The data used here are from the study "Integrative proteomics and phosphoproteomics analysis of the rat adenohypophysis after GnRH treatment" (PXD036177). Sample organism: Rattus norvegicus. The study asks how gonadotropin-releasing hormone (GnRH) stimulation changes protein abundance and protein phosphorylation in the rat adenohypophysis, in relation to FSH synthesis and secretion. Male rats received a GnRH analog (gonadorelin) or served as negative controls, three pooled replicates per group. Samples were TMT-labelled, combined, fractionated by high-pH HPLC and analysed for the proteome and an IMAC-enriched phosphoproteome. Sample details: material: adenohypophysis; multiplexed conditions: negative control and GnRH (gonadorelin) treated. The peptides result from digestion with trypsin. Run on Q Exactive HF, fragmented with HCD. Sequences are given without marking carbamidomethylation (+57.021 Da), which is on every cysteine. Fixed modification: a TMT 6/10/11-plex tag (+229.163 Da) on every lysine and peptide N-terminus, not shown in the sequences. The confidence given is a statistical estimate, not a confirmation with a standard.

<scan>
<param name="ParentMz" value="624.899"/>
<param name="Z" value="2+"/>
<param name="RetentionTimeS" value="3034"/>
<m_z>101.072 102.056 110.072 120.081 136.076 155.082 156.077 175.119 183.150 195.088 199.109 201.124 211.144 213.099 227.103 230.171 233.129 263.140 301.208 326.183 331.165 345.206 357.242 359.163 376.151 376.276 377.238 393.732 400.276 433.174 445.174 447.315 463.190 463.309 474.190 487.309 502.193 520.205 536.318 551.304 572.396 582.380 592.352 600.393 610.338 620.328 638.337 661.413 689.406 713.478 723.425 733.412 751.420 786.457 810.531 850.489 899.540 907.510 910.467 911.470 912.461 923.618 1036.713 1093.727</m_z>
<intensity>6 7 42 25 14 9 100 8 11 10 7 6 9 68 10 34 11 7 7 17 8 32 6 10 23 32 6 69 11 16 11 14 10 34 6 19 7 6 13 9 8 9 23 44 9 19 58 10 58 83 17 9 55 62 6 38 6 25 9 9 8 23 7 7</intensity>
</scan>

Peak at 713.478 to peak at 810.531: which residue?
The spacing comes out at 97.053. That corresponds to proline (P), residue mass 97.053.

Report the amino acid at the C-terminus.
Histidine, i.e. H.

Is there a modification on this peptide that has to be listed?
No, nothing to report.

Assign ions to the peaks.
m/z 156.08: y1
m/z 713.48: b5
m/z 213.10: y2
m/z 600.39: b4
m/z 110.07: imm H
m/z 230.17: cleaved tag
m/z 923.62: b7
m/z 487.31: b3
m/z 326.18: y3
m/z 536.32: y5
m/z 400.28: b2
m/z 195.09: y2-H2O
m/z 582.38: b4-H2O
m/z 572.40: a4
m/z 301.21: b1
m/z 1093.73: b9
m/z 810.53: b6

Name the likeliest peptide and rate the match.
{"AVSILPLLGH": "firm, 99%"}

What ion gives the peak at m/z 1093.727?
m/z 1093.727 is assigned as b9, that is, the first 9 residues (AVSILPLLG), charge 1+.

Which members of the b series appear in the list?
b1, b2, b3, b4, b5, b6, b7 and b9.